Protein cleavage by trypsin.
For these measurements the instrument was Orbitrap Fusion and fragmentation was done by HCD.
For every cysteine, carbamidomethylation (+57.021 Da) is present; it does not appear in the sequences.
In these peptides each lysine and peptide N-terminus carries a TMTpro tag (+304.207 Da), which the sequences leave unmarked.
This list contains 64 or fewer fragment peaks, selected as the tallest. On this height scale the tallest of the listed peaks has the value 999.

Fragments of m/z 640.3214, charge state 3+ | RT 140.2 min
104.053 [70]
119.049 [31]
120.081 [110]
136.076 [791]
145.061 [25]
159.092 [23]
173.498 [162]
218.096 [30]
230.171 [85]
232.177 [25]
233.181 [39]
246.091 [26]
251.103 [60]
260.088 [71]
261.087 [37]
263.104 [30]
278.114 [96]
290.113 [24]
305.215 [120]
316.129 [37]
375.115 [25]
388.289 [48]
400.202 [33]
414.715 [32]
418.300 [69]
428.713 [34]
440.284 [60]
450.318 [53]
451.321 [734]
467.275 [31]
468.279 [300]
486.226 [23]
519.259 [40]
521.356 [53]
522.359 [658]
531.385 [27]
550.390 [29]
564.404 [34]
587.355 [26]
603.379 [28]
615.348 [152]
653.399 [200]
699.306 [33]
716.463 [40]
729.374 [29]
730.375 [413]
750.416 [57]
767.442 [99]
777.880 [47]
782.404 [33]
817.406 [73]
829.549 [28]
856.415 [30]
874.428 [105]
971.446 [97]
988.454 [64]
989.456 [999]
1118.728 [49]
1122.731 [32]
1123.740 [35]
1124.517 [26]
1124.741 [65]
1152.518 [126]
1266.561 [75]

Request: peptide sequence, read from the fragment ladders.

For the precursor at m/z 640.3214 in charge state 3+, the neutral mass is 1917.942 Da.

y ladder (C-terminus first), start = water + proton (19.018):
y1 451.321: +432.303 = K(+304.21)
y2 522.359: +71.038 = A
y3 653.399: +131.040 = M
y4 767.442: +114.043 = N
Remaining mass between the last y ion and MH+: 1151.51 = a gap that this step does not resolve

Beginning at a proton (1.007), read the b ions from the N-terminus:
b1 468.279: +467.272 = Y with the terminal +304.21
b2 615.348: +147.069 = F
b3 730.375: +115.027 = D
b4 817.406: +87.031 = S
b5 874.428: +57.022 = G
b6 989.456: +115.028 = D
b7 1152.518: +163.062 = Y
b8 1266.561: +114.043 = N
From the last b ion to the whole peptide (MH+, less water): 634.38 = a gap that this step does not resolve

YFDSGDYNMAK, calculated mass 1917.943 Da, is the peptide that was matched.

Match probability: 0.99
What each peak is:
104.053 imm. M
120.081 imm. F
136.076 imm. Y
145.061 int(SG)
218.096 int(NM-CO)
246.091 int(NM)
260.088 int(DSG)
263.104 int(FD)
278.114 int(YN)
305.215 tag ion
375.115 int(DSGD)
440.284 a1
451.321 y1
468.279 b1
522.359 y2
587.355 a2
615.348 b2
653.399 y3
730.375 b3
750.416 y4-NH3
767.442 y4
817.406 b4
856.415 b5-H2O
874.428 b5
971.446 b6-H2O
989.456 b6
1152.518 b7
1266.561 b8